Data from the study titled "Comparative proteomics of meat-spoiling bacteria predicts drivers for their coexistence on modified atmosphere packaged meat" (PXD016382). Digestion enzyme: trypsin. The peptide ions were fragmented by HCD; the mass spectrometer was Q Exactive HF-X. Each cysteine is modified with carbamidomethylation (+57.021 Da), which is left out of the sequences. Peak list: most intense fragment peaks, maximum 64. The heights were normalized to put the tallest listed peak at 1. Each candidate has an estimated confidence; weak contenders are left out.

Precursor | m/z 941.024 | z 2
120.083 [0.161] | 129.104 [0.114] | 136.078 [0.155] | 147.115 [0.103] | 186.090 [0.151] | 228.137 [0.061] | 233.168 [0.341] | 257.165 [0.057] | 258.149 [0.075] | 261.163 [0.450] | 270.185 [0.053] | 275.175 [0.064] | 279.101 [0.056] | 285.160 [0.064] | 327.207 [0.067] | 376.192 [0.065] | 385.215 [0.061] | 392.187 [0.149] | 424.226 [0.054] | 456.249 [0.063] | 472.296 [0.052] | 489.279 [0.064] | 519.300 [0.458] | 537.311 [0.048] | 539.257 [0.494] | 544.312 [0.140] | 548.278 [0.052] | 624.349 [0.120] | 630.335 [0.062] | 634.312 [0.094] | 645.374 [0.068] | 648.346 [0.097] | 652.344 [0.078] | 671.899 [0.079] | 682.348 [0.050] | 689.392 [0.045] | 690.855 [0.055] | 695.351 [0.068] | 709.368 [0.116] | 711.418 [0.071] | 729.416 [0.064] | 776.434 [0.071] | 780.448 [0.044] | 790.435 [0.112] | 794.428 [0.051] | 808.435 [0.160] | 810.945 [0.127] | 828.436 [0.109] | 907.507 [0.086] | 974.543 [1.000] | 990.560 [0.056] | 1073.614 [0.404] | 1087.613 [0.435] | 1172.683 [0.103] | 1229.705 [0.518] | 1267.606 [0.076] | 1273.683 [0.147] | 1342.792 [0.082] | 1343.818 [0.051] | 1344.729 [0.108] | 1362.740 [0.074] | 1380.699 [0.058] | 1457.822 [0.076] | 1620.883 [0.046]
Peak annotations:
m/z 147.115: y1+ +K
m/z 275.175: y2+ +Q
m/z 519.300: y4+ +PF
m/z 648.346: y5+ +E
m/z 776.434: y6+ +K
m/z 974.543: y8+ +PT
m/z 1073.614: y9+ +V
m/z 537.311: y9++
m/z 1172.683: y10+ +V
m/z 1229.705: y11+ +G
m/z 1342.792: y12+ +I
m/z 671.899: y12++
m/z 1457.822: y13+ +D
m/z 729.416: y13++
m/z 1620.883: y14+ +Y
m/z 810.945: y14++
m/z 261.163: b2+ +FL
m/z 424.226: b3+ +Y
m/z 539.257: b4+ +D
m/z 652.344: b5+ +I
m/z 709.368: b6+ +G
m/z 808.435: b7+ +V
m/z 907.507: b8+ +V
m/z 1362.740: b12+
m/z 129.104: y1-H2O+
m/z 257.165: y2-H2O+
m/z 258.149: y2-NH3+
m/z 630.335: y5-H2O+
m/z 1344.729: b12-H2O+
m/z 233.168: a2+
m/z 624.349: a5+
m/z 270.185: internal IGV
m/z 279.101: internal YD
m/z 327.207: internal PTK
m/z 385.215: internal DIGV
m/z 392.187: internal LYD
m/z 456.249: internal PTKE
m/z 120.083: Imm-F
m/z 136.078: Imm-Y
Rank 1: FLYDIGVVPTKEPFQK, strong, 85%; FLYDLGVVPTKEPFQK, very weak, 15%
The I/L forms fit the peaks equally well.
PTMs: none
Molecular formula: C91H137N19O24
Calculated mass: 1880.0084 Da
Share of listed intensity explained: 74%
Neutral mass: 1880.033 Da
Order taken from the database: F1-L2, P9-T10, P13-F14